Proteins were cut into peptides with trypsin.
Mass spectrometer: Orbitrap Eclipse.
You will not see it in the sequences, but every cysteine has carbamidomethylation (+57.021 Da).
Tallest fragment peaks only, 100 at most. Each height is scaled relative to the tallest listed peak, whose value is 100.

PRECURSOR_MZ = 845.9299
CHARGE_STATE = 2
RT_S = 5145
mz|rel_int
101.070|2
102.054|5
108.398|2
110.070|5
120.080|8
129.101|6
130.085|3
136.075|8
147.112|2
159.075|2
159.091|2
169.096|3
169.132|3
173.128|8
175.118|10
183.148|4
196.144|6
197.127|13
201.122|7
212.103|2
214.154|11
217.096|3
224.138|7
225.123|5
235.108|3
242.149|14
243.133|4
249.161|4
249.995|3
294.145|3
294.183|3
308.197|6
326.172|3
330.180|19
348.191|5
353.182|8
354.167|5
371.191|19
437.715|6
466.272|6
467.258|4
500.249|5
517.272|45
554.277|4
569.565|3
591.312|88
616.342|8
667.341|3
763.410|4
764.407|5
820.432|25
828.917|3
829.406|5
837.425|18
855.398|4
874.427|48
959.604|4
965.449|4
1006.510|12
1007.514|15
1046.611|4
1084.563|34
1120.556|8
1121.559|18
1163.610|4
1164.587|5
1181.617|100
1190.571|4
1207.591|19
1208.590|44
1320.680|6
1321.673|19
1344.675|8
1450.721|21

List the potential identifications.
QLEISNWGFVPASSR, probability 0.99

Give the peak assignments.
y(5) at 517.272; y(8) at 820.432; y(11) at 1207.591; b(3) at 371.191; precursor-NH3++ at 837.425; y(9) isotope at 1007.514; b(2) at 242.149; y(9) at 1006.510; a(2) at 214.154; y(1) at 175.118; y(10) at 1120.556; imm(F) at 120.080; b(3)-H2O at 353.182; y(6) at 616.342; b(2)-H2O at 224.138; y(12) at 1320.680; b(4)-H2O at 466.272; b(2)-NH3 at 225.123; imm(E) at 102.054; b(3)-NH3 at 354.167; y(5)-NH3 at 500.249; y(7) at 763.410; b(5)-NH3 at 554.277; y(11)-NH3 at 1190.571; b(6)-H2O at 667.341; imm(W) at 159.091; a(1) at 101.070

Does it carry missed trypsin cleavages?
No.

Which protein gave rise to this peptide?
Uncharacterized protein (TGME49_217480, A0A125YJJ2), residues 1038 to 1052.

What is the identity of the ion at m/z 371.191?
The identity of the m/z 371.191 peak is b(3): the first 3 residues (QLE), charge 1+.

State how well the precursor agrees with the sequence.
m/z (calc) = 845.9310; error = -1.3 ppm.